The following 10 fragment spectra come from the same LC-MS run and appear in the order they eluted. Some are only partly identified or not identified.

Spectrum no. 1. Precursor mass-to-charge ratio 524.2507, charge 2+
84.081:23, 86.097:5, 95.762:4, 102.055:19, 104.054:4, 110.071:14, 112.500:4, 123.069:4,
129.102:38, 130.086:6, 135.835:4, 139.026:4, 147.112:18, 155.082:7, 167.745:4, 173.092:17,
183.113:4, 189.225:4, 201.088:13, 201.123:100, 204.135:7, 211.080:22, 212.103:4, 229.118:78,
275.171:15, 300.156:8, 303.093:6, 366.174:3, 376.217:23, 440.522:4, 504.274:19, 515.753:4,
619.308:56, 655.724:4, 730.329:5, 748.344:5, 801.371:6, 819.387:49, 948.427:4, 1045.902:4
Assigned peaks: 84.081 (imm. K-NH3), 102.055 (imm. E), 129.102 (y1-H2O), 130.086 (y1-NH3), 147.112 (y1), 155.082 (int. AT-H2O), 173.092 (int. AT), 201.088 (int. EA), 201.123 (a2), 204.135 (y2), 229.118 (b2), 275.171 (y3), 300.156 (b3), 376.217 (y4), 504.274 (y6), 619.308 (y7), 730.329 (y8-H2O), 748.344 (y8), 801.371 (y9-H2O), 819.387 (y9), 948.427 (y10)
Best match: VEAEN(+0.98)GATAGK, probability 99%
Theoretical neutral mass: 1046.4880 Da
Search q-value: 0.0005

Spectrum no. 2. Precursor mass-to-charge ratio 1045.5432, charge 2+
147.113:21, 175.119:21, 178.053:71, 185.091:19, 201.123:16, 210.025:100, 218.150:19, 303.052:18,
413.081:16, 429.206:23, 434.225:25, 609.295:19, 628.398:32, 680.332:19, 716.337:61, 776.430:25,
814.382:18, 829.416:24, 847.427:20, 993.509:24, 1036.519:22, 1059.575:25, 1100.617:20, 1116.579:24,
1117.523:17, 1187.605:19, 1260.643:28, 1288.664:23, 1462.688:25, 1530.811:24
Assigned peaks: 147.113 (y1), 201.123 (y2-NH3), 218.150 (y2), 429.206 (b4), 628.398 (y6), 716.337 (b7), 814.382 (b16-H2O++), 829.416 (b8), 1036.519 (p-NH3++), 1100.617 (y11), 1260.643 (y12)
Best match: KANDMGVIC(+57.02)GVTTNPSLIAK as its M+1 isotope, probability 90%
Theoretical neutral mass: 2088.0707 Da
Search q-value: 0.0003

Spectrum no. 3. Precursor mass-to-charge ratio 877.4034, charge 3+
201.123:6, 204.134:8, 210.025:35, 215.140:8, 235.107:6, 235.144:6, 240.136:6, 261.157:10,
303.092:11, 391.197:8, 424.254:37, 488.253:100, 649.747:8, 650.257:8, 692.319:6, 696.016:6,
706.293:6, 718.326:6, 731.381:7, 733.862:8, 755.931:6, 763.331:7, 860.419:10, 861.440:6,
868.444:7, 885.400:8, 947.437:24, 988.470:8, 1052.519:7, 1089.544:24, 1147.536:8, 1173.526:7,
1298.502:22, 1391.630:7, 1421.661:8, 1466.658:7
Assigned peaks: 201.123 (int. SL), 215.140 (a2), 391.197 (y3), 424.254 (y4-CH4SO), 488.253 (y4), 649.747 (b11++), 706.293 (b12++), 731.381 (y7), 860.419 (y8), 885.400 (b16++), 947.437 (y9), 1298.502 (b11)
Best match: IEQC(+57.02)PHMSDEALASLSEATAPPM(+15.99)K as its M+1 isotope, probability 85% / another sequence or form, probability 15%
Theoretical neutral mass: 2628.1870 Da
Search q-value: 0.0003

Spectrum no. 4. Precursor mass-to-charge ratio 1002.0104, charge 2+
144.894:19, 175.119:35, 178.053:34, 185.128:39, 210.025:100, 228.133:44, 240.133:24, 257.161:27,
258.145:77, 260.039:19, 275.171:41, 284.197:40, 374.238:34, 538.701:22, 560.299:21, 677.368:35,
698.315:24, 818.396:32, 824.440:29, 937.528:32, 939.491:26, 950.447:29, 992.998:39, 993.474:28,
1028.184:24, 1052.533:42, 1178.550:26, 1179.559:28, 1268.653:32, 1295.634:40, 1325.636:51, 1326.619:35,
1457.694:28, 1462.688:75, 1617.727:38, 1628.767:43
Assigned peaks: 185.128 (b2), 228.133 (int. VQ), 257.161 (y2-H2O), 258.145 (y2-NH3), 275.171 (y2), 284.197 (b3), 374.238 (y3), 560.299 (y5), 677.368 (b7), 818.396 (y7-NH3), 824.440 (b8), 937.528 (b9), 950.447 (y8), 992.998 (p-NH3++), 1052.533 (b10), 1178.550 (y10), 1179.559 (y10 13C), 1295.634 (b12), 1325.636 (y11), 1462.688 (y12), 1628.767 (b15)
Best match: LAVAGQHFLDDQFGEVQK as its M+1 isotope, probability 99%
Theoretical neutral mass: 2000.9956 Da
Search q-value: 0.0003

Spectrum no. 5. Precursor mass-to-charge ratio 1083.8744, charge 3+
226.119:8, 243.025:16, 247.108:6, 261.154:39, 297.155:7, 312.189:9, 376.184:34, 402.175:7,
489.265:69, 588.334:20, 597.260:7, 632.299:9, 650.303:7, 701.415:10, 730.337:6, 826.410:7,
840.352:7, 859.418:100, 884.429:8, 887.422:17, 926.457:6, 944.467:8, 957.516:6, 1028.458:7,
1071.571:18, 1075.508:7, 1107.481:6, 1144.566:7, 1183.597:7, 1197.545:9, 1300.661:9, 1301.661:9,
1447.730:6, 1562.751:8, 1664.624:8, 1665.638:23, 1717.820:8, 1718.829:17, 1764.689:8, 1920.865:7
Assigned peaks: 261.154 (y2), 297.155 (int. PAQ), 312.189 (int. PIT), 376.184 (y3), 489.265 (y4), 588.334 (y5), 597.260 (int. PAQAND), 632.299 (b6-H2O), 650.303 (b6), 701.415 (y6), 730.337 (b7-NH3), 944.467 (b9-NH3), 957.516 (y8), 1071.571 (y9), 1300.661 (y11), 1301.661 (y11 13C), 1447.730 (y12), 1562.751 (y13)
Best match: LASYTNPITPAQANDQDFTQNQQLVLDNK as its M+2 isotope, probability 80% / LASYTNPITPAQAN(+0.98)DQDFTQNQQLVLDNK as its M+1 isotope, probability 5% / another sequence or form, probability 15%
Deamidation and a 13C precursor both add about 1 Da.

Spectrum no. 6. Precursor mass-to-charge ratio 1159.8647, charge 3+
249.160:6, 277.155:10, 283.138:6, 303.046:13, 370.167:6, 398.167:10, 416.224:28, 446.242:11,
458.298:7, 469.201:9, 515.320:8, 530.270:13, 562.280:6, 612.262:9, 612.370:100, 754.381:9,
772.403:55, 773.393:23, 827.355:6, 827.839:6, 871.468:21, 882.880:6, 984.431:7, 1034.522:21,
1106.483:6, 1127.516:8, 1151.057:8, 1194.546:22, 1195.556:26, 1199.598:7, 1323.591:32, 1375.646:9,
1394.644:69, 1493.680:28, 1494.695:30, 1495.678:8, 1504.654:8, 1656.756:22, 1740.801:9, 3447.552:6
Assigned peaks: 249.160 (y5-H2O++), 277.155 (int. LY), 283.138 (b4-H2O), 398.167 (b5-NH3), 458.298 (y4), 469.201 (b6-NH3), 515.320 (y5), 612.370 (y6), 754.381 (y7-H2O), 772.403 (y7), 871.468 (y8), 1034.522 (y9), 1194.546 (y10), 1195.556 (y10 13C), 1323.591 (y11), 1394.644 (y12), 1495.678 (y25++), 1656.756 (y14)
Best match: SAAANAENNFNMDKNNLYVAEC(+57.02)YVC(+57.02)PGPTLK as its M+2 isotope, probability 90%
Theoretical neutral mass: 3474.5643 Da

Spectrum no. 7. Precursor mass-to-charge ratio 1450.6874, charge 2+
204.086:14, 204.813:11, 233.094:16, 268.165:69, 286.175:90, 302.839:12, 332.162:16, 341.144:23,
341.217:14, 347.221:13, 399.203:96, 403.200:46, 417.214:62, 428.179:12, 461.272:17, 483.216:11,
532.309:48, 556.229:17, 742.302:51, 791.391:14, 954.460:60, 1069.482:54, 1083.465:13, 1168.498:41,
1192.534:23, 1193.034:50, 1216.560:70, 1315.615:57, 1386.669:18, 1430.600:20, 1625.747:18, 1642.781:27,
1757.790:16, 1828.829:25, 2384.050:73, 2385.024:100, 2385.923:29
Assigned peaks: 233.094 (int. TM), 268.165 (b3-H2O), 286.175 (b3), 332.162 (int. TMV), 341.144 (int. PQD), 347.221 (y3), 399.203 (b4-H2O), 417.214 (b4), 461.272 (y4), 532.309 (y5), 556.229 (int. PQDSQ), 791.391 (y7), 954.460 (y8), 1069.482 (y9), 1192.534 (y21++), 1193.034 (y21++ 13C), 1216.560 (y10), 1315.615 (y11), 1386.669 (y12), 1625.747 (y14-NH3), 1642.781 (y14), 1757.790 (y15), 1828.829 (y16), 2384.050 (y21)
Best match: AITMVPQDSQADQQAVFDYC(+57.02)VANISK as its M+1 isotope, probability 98%
Theoretical neutral mass: 2898.3528 Da
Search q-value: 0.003

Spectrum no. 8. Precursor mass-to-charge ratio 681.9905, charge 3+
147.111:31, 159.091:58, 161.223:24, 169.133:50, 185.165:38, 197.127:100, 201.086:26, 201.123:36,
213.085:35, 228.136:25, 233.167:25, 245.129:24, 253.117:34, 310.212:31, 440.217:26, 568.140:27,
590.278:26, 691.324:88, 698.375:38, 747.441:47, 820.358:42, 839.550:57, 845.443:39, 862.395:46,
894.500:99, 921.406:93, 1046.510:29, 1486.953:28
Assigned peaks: 147.111 (y1), 590.278 (y5), 691.324 (y6), 820.358 (y7), 862.395 (b8), 921.406 (y8)
Best match: EGYEQIAAIFTETADQEK as its M+1 isotope, probability 90%
Theoretical neutral mass: 2041.9480 Da
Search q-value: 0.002

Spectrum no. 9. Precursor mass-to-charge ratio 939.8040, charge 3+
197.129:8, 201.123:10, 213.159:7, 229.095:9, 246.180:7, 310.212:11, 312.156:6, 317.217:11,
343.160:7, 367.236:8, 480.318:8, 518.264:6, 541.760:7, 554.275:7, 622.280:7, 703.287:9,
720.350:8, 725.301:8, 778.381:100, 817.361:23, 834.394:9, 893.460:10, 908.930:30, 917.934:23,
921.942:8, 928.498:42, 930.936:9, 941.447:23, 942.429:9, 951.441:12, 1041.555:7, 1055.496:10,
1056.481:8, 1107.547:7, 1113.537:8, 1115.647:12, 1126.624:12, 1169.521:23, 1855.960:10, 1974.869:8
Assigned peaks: 310.212 (int. IPV), 367.236 (b4), 480.318 (b5), 518.264 (y4), 778.381 (y6), 941.447 (y7), 1055.496 (y8), 1169.521 (y9)
Best match: GIPVIYYGEEVGLSGLNNYPYQTNR as its M+1 isotope, probability 90%
Theoretical neutral mass: 2815.3817 Da
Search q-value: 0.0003

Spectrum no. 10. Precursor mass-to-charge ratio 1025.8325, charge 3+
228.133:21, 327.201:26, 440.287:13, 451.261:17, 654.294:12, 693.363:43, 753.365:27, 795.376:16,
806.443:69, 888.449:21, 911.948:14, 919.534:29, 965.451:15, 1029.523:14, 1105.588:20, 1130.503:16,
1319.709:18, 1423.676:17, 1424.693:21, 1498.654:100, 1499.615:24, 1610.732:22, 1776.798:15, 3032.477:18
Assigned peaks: 451.261 (y3), 693.363 (y6), 806.443 (y7), 888.449 (y15++), 919.534 (y8), 1105.588 (y9)
Best match: LMANTALNQNNNYASSDFWLINGAYLR as its M+1 isotope, probability 45% / another sequence or form, probability 55%

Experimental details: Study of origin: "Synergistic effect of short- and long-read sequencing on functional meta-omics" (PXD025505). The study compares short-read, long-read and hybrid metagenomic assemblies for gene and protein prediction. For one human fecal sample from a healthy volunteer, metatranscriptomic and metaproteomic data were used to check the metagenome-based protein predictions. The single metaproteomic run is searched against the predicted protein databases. The sample: organism: human gut metagenome; material: feces; clinical group: healthy; extract: protein fraction from sequential DNA/RNA/protein extraction, in-gel tryptic digest. The proteins had been digested by trypsin. Source instrument: Q Exactive HF.